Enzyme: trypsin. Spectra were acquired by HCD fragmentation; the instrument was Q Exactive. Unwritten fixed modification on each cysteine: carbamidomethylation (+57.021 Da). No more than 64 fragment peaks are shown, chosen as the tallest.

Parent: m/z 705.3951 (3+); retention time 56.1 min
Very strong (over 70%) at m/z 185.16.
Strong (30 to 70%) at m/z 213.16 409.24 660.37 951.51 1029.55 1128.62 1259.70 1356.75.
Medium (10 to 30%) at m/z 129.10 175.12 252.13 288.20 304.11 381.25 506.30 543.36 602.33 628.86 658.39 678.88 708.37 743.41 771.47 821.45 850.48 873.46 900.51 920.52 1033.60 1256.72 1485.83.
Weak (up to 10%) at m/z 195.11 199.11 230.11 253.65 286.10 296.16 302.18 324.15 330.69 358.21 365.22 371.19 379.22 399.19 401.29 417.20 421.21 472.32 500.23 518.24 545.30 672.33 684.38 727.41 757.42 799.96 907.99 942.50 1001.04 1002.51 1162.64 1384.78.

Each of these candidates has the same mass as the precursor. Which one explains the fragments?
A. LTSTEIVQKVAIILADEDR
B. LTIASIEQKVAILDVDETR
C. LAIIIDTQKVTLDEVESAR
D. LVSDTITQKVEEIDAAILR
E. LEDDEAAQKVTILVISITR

LVSDTITQKVEEIDAAILR, labeled D.

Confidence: 99%
Fragment annotation:
y1: 175.12
a2: 185.16
b2: 213.16
int TQ: 230.11
int SDT-H2O: 286.10
y2: 288.20
int SDT: 304.11
int TQK: 358.21
int IDAA: 371.19
y3: 401.29
int SDTI: 417.20
y4: 472.32
y5: 543.36
y11²⁺: 628.86
y6: 658.39
y12-NH3²⁺: 684.38
y13²⁺: 743.41
y7: 771.47
y14²⁺: 799.96
y15²⁺: 850.48
y8: 900.51
y16²⁺: 907.99
y17-H2O²⁺: 942.50
y17²⁺: 951.51
y18²⁺: 1001.04
y9: 1029.55
y10: 1128.62
y11: 1256.72
y12: 1384.78
y13: 1485.83